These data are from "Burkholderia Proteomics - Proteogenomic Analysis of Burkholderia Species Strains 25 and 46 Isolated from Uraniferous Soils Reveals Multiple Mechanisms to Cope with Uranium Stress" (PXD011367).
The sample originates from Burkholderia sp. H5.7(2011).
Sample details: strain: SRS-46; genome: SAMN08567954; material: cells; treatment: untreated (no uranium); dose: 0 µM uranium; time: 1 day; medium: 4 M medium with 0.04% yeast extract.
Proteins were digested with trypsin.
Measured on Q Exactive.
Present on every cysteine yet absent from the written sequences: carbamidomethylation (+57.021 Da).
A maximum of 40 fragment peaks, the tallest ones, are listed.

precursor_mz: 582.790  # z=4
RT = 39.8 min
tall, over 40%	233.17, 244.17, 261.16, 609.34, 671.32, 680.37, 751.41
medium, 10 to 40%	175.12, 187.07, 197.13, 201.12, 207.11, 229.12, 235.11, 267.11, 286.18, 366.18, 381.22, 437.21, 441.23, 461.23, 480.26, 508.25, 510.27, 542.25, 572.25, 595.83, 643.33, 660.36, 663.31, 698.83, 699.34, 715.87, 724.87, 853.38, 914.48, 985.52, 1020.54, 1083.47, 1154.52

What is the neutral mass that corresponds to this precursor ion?
That works out to 2327.131 Da: (m/z − 1.00728) × 4.

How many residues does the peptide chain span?
It contains 21 residues.

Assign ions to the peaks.
  187.07 int EG
  197.13 int VP
  201.12 int VE-CO
  207.11 int AY-CO
  229.12 int VE
  233.17 a2+
  235.11 int AY
  244.17 y2+
  261.16 b2+
  267.11 int EH
  366.18 int VEH
  381.22 y3+
  437.21 int AVEH
  441.23 int GFHV
  510.27 y4+
  609.34 y5+
  663.31 b12-H2O++
  680.37 y6+
  698.83 b13-H2O++
  699.34 y13++
  751.41 y7+
  914.48 y8+
  985.52 y9+

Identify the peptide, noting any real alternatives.
LFTEGFHVPEGEAYAAVEHPK
Estimated confidence: near certain

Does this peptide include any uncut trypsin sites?
It has none.

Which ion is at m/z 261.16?
For m/z 261.16, the assignment is b2+: the first 2 residues (LF), charge 1+.

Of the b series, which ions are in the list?
b2.

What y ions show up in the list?
y2, y3, y4, y5, y6, y7, y8, y9 and y13.